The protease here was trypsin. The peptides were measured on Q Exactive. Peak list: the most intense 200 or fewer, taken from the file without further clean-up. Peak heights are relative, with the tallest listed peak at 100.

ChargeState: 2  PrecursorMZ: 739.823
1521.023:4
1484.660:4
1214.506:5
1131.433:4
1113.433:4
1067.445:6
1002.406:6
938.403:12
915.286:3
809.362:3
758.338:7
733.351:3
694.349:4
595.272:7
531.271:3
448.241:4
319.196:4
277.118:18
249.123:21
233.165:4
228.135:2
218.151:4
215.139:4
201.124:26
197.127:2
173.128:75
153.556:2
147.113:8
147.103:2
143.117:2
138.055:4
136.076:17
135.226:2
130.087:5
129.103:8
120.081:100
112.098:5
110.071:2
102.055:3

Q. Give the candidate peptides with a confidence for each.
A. SLFEEDYM[Oxidation]ETAK, 0.99

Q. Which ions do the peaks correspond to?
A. 147.113 = y1 +K, 218.151 = y2 +A, 319.196 = y3 +T, 448.241 = y4 +E, 595.272 = y5 +M[Oxidation], 758.338 = y6 +Y, 1002.406 = y8 +ED, 1131.433 = y9 +E, 201.124 = b2 +SL, 129.103 = y1-H2O, 130.087 = y1-NH3, 809.362 = y7-CH4SO, 938.403 = y8-CH4SO, 1067.445 = y9-CH4SO, 1113.433 = y9-H2O, 173.128 = a2, 249.123 = int FE-CO, 277.118 = int FE, 102.055 = immonium E, 120.081 = immonium F, 136.076 = immonium Y

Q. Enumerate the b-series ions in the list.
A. b2.

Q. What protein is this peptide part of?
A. Phosphoglycerate kinase (pgk, S5ZMT7, Treponema pedis), residues 259 to 270.